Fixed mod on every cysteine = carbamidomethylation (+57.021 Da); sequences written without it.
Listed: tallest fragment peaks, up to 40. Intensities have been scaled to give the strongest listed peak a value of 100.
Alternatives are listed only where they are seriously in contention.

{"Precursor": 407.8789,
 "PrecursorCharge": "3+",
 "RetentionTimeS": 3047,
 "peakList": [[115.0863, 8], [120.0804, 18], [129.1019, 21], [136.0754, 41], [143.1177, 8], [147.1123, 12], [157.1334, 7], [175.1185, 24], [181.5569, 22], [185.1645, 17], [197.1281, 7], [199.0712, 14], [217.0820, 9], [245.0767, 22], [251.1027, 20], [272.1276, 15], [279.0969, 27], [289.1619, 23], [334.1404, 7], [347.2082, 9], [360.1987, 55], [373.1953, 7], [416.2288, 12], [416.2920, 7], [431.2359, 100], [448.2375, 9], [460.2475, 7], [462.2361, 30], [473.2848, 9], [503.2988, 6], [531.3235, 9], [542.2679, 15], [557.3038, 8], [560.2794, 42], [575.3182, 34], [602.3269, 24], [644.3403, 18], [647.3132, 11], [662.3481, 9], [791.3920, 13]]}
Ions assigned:
175.1185,y1
289.1619,y2
360.1987,y3
431.2359,y4
560.2794,y5
647.3132,y6
347.2082,b3
462.2361,b4
575.3182,b5
662.3481,b6
791.3920,b7
542.2679,y5-H2O
272.1276,y5-NH3++
557.3038,b5-H2O
644.3403,b6-H2O
199.0712,SE-H2O internal
217.0820,SE internal
334.1404,FAD internal
120.0804,imm(F)
Rank 1: KFADLSEAANR
P(correct): 99%
Modifications: none
Chemical formula: C52H84N16O18
Theoretical neutral mass: 1220.6149 Da
Precursor error: -0.1 ppm
Explained intensity: 60%
Observed mass: 1220.615 Da
Peptide ends: one end was not made by the enzyme

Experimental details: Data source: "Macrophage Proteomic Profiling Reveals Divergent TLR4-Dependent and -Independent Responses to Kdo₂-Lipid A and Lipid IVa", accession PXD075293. Derived from Mus musculus. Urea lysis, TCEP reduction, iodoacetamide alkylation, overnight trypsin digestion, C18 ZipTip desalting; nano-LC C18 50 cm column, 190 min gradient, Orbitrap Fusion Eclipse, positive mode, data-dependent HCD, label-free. Experimental condition: strain: immortalized bone-marrow-derived macrophages (iBMDM); material: cells; genotype: wild type; treatment: Pam3CSK4 priming then transfected Kdo2-lipid A (double stimulation); time: 6 h priming then 24 h transfection. Protein cleavage by trypsin. Fragmentation by HCD.